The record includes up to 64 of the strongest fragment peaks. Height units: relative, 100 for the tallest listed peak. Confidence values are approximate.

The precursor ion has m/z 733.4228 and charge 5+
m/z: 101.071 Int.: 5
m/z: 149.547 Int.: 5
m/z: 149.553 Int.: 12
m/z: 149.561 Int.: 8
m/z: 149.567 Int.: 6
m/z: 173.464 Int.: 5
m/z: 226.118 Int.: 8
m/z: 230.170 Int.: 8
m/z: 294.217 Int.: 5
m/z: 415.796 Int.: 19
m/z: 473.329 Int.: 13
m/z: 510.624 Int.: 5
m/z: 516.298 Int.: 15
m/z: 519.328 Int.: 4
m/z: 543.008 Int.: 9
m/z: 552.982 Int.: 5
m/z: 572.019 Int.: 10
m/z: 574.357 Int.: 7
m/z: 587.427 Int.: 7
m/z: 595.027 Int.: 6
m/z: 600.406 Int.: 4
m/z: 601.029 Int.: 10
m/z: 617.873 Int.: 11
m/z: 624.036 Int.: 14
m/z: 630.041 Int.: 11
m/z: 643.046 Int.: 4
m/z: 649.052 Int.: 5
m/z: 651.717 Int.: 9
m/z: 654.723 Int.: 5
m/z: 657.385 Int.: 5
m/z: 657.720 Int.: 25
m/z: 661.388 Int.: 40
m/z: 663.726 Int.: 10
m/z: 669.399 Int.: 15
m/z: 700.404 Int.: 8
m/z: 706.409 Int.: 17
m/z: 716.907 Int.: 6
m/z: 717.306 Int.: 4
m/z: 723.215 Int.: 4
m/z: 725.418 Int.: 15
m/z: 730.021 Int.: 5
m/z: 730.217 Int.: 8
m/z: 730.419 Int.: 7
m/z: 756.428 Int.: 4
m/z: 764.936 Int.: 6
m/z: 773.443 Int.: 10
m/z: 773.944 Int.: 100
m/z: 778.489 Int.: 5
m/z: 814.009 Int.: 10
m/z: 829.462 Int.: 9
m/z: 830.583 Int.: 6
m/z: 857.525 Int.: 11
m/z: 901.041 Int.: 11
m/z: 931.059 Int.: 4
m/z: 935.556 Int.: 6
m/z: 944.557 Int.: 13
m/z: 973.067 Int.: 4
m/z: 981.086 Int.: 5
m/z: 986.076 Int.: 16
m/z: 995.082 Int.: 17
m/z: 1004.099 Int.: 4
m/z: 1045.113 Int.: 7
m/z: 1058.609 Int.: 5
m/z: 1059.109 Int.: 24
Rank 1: [TMT6plex]-K[TMT6plex]PASK[TMT6plex]PTSAASSSTQPQSSTTDK[TMT6plex]PK[TMT6plex]
Match confidence: very high, 99%
Modifications: a TMT 6/10/11-plex tag on the N-terminus, a TMT 6/10/11-plex tag on K1, a TMT 6/10/11-plex tag on K5, a TMT 6/10/11-plex tag on K23 and a TMT 6/10/11-plex tag on K25
Chemical formula: C144[13C]20H277N36[15N]5O51
Monoisotopic mass: 3662.0865 Da
Error: -2.4 ppm
Bond coverage: 15 of 24
Source protein: Uncharacterized protein (CTHT_0055160, G0SBX7)
Position in protein: 433-457
Order taken from the database: P2-K5, P6-A9, T20-D22, P24-K25
Annotated peaks: imm(Q) 101.071; int QP 226.118; intact tag 230.170; b1^2 294.217; y3^2 415.796; y2 473.329; y10^3 516.298; b9^3 519.328; b10^3 543.008; b11^3 572.019; y6^2 574.357; b1 587.427; b5^2 600.406; b12^3 601.029; y7^2 617.873; b13^3 630.041; y8^2 661.388; b14^3 663.726; b15^3 706.409; y9-17^2 716.907; y9^2 725.418; parent-17^5 730.021; parent-17^5+i 730.217; parent-17^5+2i 730.419; y10-18^2 764.936; y10^2 773.944; b9^2 778.489; b10^2 814.009; y11-17^2 829.462; y3 830.583; b11^2 857.525; b12^2 901.041; b13-18^2 935.556; b13^2 944.557; b14-18^2 986.076; b14^2 995.082; b15^2 1059.109

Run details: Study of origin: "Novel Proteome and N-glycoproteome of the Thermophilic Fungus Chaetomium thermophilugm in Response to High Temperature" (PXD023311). organism=Thermochaetoides thermophila. Sample conditions: strain: CGMCC 3.17990; material: mycelium; medium: CCM medium; time: 3 days growth; temperature: 30, 50 and 55 °C mixed in one TMT set; fraction: 6. Proteins were subjected to digestion with trypsin. Instrument used: Q Exactive Plus. Fragmentation used: HCD.